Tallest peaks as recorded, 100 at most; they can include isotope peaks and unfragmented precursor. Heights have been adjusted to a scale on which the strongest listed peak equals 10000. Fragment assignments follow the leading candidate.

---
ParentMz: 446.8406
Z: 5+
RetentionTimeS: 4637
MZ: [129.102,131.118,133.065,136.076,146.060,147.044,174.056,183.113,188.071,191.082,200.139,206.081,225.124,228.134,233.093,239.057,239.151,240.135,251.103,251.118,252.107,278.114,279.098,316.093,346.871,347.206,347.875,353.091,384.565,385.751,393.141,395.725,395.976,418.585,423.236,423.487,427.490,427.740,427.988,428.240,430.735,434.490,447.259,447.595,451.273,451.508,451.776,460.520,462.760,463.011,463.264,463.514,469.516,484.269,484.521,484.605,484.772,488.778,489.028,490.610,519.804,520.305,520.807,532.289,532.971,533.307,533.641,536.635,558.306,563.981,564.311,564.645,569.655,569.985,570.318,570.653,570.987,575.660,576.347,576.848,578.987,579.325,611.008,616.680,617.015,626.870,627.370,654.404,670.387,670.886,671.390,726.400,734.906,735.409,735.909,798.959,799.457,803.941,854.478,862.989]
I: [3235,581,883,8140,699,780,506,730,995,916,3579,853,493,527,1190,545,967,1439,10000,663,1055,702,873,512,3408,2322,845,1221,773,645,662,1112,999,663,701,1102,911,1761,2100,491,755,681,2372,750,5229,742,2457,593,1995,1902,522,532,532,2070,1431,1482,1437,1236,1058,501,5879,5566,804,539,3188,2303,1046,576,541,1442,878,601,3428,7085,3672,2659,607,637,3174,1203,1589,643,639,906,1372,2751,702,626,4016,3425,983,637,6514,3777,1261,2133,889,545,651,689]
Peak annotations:
- y7^2+, 385.75
- y8^2+ +M, 451.27
- y9^2+ +H, 519.80
- y9^3+, 346.87
- y10^2+ +L, 576.35
- y10^3+, 384.57
- y11^2+ +T, 626.87
- y12^2+ +S, 670.39
- y13^2+ +E, 734.91
- y14^2+ +K, 798.96
- y14^3+, 532.97
- y15^2+ +Q, 862.99
- y15^3+, 575.66
- b2 +DY, 279.10
- b3 +N, 393.14
- y6-NH3, 654.40
- y13-NH3^2+, 726.40
- y15-NH3^2+, 854.48
- a2, 251.10
- int(NI-CO), 200.14
- int(NI), 228.13
- int(YN), 278.11
- Y immonium, 136.08
- a2 M+1, 252.11
- y9^3+ M+1, 347.21
- y8^2+ M+1, 451.78
- y9^2+ M+1, 520.31
- y9^2+ M+2, 520.81
- y14^3+ M+1, 533.31
- y14^3+ M+2, 533.64
- y10^2+ M+1, 576.85
- y11^2+ M+1, 627.37
- y12^2+ M+1, 670.89
- y12^2+ M+2, 671.39
- y13^2+ M+1, 735.41
- y13^2+ M+2, 735.91
- y14^2+ M+1, 799.46
Candidate sequences:
#1 DYNIQKESTLHMVLRLRGG: very high, 99%
Elemental formula: C96H160N30O29S
Intensity explained: 55%
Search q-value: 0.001
Measured neutral mass: 2229.167 Da
Residues whose order the peaks leave open: D1-Y2, V13-G19

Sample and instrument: The sample was digested using Asp-N. The instrument in this experiment was Orbitrap Exploris 480; ions were fragmented by HCD.